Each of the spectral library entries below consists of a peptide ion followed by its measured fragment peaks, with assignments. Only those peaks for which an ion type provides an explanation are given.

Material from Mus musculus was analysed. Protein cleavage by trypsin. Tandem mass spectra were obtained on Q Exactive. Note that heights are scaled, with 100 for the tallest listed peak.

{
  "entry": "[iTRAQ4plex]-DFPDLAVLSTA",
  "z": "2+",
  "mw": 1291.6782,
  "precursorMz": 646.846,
  "masses": [120.081,145.109,173.092,191.103,260.123,397.208,407.204,619.285,704.369,732.369,803.406,902.483],
  "heights": [29.8,22.9,8.5,14.8,5.7,6.2,16.9,58.2,6.1,50.8,100.0,17.7],
  "assignment": ["immonium F","tag ion","y2-H2O","y2","y3-H2O","internal PDLA","b2","b4","a5","b5","b6","b7"]
}
Reliability: 0.99

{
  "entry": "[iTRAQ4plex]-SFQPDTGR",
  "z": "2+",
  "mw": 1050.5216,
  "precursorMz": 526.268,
  "masses": [112.087,120.081,145.108,158.093,159.077,175.119,204.146,213.087,214.130,215.114,232.141,276.134,296.124,314.134,316.161,333.188,351.215,361.200,371.156,379.210,431.188,448.215,479.274,507.269,517.755,528.241,545.268,655.316,656.300,673.327,702.323,719.349,820.395],
  "heights": [2.9,2.2,15.5,10.9,1.8,23.8,11.9,5.5,2.2,5.9,30.5,2.7,1.8,5.9,8.3,100.0,5.2,1.8,3.0,12.9,4.2,5.0,15.0,34.5,2.7,16.2,49.9,3.3,8.5,9.1,1.8,9.5,26.8],
  "assignment": ["immonium R-NH3","immonium F","tag ion","y1-NH3","internal TG","y1","a1","internal PD","y2-H2O","y2-NH3","b1","internal FQ","internal PDT-H2O","internal PDT","y3-NH3","y3","a2","b2-H2O","internal PDTG","b2","y4-NH3","y4","a3","b3","prec-NH3²⁺","y5-NH3","y5","y6-H2O","y6-NH3","y6","b5-NH3","b5","b6"]
}
Reliability: 0.99

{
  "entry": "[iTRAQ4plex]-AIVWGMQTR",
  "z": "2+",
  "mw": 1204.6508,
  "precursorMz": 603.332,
  "masses": [104.053,145.109,158.092,159.092,175.119,188.151,216.146,244.108,259.140,276.167,301.236,329.230,343.176,387.199,400.304,428.299,503.206,535.266,575.260,592.287,671.398,761.339,778.367,877.435,990.519],
  "heights": [5.1,49.9,11.1,15.4,34.5,43.1,89.7,5.5,7.2,5.1,18.7,64.3,7.8,8.0,13.2,34.3,5.1,5.3,5.8,47.1,24.1,12.3,100.0,75.5,51.4],
  "assignment": ["immonium M","tag ion","y1-NH3","immonium W","y1","a1","b1","internal WG","y2-NH3","y2","a2","b2","internal VWG","y3-NH3","a3","b3","internal WGMQ","y4","y5-NH3","y5","b5","y6-NH3","y6","y7","y8"]
}
Reliability: 0.99

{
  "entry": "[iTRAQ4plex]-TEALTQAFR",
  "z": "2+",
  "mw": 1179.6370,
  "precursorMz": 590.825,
  "masses": [120.081,145.108,158.092,175.119,218.162,230.114,246.157,301.150,305.161,322.187,347.205,375.199,393.225,418.241,446.237,504.256,521.283,559.321,581.821,622.331,642.359,660.371,735.415,770.420,788.425,806.452,859.468,917.484,935.495],
  "heights": [28.0,76.6,20.5,80.6,53.9,15.5,43.9,13.3,27.0,12.6,12.5,37.4,14.2,9.3,68.1,9.4,15.4,41.1,14.6,50.6,23.1,12.4,42.0,10.2,14.4,86.8,10.1,11.8,100.0],
  "assignment": ["immonium F","tag ion","y1-NH3","y1","a1","internal TQ","b1","internal TQA","y2-NH3","y2","a2","b2","y3","a3","b3","y4-NH3","y4","b4","prec-H2O²⁺","y5","b5-H2O","b5","y6","b6-H2O","b6","y7","b7","y8-H2O","y8"]
}
Reliability: 0.99

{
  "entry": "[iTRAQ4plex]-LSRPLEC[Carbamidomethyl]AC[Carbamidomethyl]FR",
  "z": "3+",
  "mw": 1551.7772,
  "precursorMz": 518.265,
  "masses": [120.081,133.043,145.108,158.092,175.119,258.193,484.300,500.772,536.290,553.253,648.301,713.285,842.327,1052.464],
  "heights": [45.9,35.5,95.2,24.8,100.0,19.7,58.6,37.1,21.6,31.7,51.7,45.1,34.1,50.1],
  "assignment": ["immonium F","immonium C(cam)","tag ion","y1-NH3","y1","b1","b3-NH3","b7²⁺","b8²⁺","y4","y10²⁺","y5","y6","y8"]
}
Reliability: 0.99